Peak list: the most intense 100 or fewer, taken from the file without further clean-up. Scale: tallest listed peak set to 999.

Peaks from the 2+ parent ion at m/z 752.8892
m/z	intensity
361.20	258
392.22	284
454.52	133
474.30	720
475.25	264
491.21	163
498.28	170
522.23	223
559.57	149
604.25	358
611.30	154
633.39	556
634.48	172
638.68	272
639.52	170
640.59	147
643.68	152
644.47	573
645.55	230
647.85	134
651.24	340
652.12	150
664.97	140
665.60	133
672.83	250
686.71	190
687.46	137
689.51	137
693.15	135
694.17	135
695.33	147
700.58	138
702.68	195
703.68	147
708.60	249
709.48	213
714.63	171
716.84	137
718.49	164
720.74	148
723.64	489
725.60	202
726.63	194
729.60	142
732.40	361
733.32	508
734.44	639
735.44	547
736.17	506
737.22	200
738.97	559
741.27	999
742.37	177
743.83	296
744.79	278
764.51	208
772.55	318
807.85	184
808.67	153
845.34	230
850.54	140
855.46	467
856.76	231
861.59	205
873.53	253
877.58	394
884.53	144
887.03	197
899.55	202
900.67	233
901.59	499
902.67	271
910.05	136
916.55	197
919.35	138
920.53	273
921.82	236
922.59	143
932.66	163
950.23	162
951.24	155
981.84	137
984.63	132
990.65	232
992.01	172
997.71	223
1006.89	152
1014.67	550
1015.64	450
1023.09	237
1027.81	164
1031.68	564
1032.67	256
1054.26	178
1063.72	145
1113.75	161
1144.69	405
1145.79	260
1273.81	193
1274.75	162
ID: DLM[Dioxidation]VLEQGIIEGR
Probability correct: 90%
Monoisotopic mass: 1503.7603 Da; Bonds covered: 8 of 12; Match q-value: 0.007; Neutral mass: 1503.764 Da
Peak labels:
mz,ion
361.20,y(3)
392.22,b(3)
474.30,y(4)
475.25,y(4) isotope
491.21,b(4)
604.25,b(5)
644.47,y(6)
645.55,y(6) isotope
733.32,b(6)
772.55,y(7)
861.59,b(7)
884.53,y(8)-NH3
901.59,y(8)
902.67,y(8) isotope
1014.67,y(9)
1015.64,y(9) isotope
1031.68,b(9)
1032.67,b(9) isotope
1113.75,y(10)
1144.69,b(10)
1145.79,b(10) isotope
1273.81,b(11)
1274.75,b(11) isotope

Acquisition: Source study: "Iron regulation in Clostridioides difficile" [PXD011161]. The biological source of the sample is Clostridioides difficile 050-P50-2011. Recorded for this sample: material: cells (cytoplasmic proteome); genotype: wild type; treatment: high iron; dose: 15 µM iron; time: exponential growth phase; medium: Clostridium difficile minimal medium (CDMM). Digestion: trypsin. Note that the data were acquired on LTQ Orbitrap Elite with CID fragmentation. MS2 resolution: low (0.5 m/z tolerance).